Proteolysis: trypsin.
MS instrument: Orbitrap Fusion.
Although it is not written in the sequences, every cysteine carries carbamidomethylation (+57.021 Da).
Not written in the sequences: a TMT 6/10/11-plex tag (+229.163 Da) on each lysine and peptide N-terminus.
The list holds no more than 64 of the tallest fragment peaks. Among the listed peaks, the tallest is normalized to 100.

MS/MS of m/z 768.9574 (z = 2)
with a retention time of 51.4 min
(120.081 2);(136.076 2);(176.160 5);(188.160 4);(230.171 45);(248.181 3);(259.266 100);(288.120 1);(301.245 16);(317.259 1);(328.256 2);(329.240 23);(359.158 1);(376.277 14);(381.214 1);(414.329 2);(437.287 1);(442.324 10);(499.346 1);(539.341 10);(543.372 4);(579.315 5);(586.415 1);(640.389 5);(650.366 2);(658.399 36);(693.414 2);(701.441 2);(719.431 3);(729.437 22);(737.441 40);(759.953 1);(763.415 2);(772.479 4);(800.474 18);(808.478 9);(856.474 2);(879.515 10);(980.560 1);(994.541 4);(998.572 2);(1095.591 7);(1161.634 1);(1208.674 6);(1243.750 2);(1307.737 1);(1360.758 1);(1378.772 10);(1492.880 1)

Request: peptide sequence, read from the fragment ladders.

Precursor (2+) at m/z 768.9574: neutral mass 1535.900 Da.

Here is the y series, read from the C-terminus and starting from water plus a proton (19.018):
y1 376.277: +357.259 = K(+229.16)
y2 539.341: +163.064 = Y
y3 640.389: +101.048 = T
y4 737.441: +97.052 = P
y5 808.478: +71.037 = A
y6 879.515: +71.037 = A
y7 994.541: +115.026 = D
y8 1095.591: +101.050 = T
y9 1208.674: +113.083 = L/I
Interval from the last y ion to the full peptide (MH+): 328.23 = V with the terminal +229.16

With a proton (1.007) as the starting point, the b ladder from the N-terminus reads:
b1 329.240: +328.233 = V with the terminal +229.16
b2 442.324: +113.084 = L/I
b3 543.372: +101.048 = T
b4 658.399: +115.027 = D
b5 729.437: +71.038 = A
b6 800.474: +71.037 = A
b8 998.572: +198.098 = possibly P + T
b9 1161.634: +163.062 = Y
MH+ less water exceeds the last b ion by 357.26, corresponding to K(+229.16)

VLTDAAPTYK matches; calculated mass 1535.896 Da. Note that the steps do not separate L from I.

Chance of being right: 99%
Peak assignments: 136.076 immonium Y, 230.171 intact tag, 288.120 int(TDA), 301.245 a1, 329.240 b1, 359.158 int(TDAA), 376.277 y1, 414.329 a2, 442.324 b2, 539.341 y2, 543.372 b3, 640.389 y3, 658.399 b4, 701.441 a5, 719.431 y4-H2O, 729.437 b5, 737.441 y4, 759.953 precursor-H2O++, 772.479 a6, 800.474 b6, 808.478 y5, 879.515 y6, 980.560 b8-H2O, 994.541 y7, 998.572 b8, 1095.591 y8, 1161.634 b9, 1208.674 y9